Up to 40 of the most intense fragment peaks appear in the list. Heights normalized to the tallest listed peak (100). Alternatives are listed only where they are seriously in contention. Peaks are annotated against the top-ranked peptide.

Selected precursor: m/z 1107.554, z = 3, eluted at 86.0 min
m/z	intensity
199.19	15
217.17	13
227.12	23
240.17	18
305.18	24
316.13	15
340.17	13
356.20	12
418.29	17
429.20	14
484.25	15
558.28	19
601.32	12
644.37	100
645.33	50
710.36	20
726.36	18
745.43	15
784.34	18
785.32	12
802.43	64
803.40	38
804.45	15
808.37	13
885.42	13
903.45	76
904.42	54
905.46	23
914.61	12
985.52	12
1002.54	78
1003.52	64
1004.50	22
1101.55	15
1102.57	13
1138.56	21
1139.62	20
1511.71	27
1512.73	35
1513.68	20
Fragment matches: [(199.19, "a2"), (227.12, "b2"), (305.18, "y3"), (356.20, "b3"), (418.29, "y4"), (484.25, "b4"), (644.37, "y6"), (645.33, "y6 iso1"), (710.36, "b6"), (745.43, "y7"), (784.34, "y8-H2O"), (802.43, "y8"), (803.40, "y8 iso1"), (885.42, "y9-H2O"), (903.45, "y9"), (904.42, "y9 iso1"), (985.52, "y10-NH3"), (1002.54, "y10"), (1003.52, "y10 iso1"), (1101.55, "y11"), (1102.57, "y11 iso1"), (1138.56, "b10"), (1511.71, "b14")]
Putative IDs: {"IIEKPEPMTVTTGNPFALEC(triox)VVTGTPELSAK": 0.80}
Observed mass: 3319.640 Da

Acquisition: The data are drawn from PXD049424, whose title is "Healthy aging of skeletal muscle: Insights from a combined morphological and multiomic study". Taxon: Homo sapiens. Conditions of this sample: material: skeletal muscle biopsy; clinical group: healthy (no neuromuscular disorder); extract: whole tissue protein lysate, tryptic digest. Proteins were cut into peptides with trypsin. The fragmentation method was HCD, and the measurements were made on Orbitrap Fusion Lumos. Fragment m/z values are accurate only to about 0.5.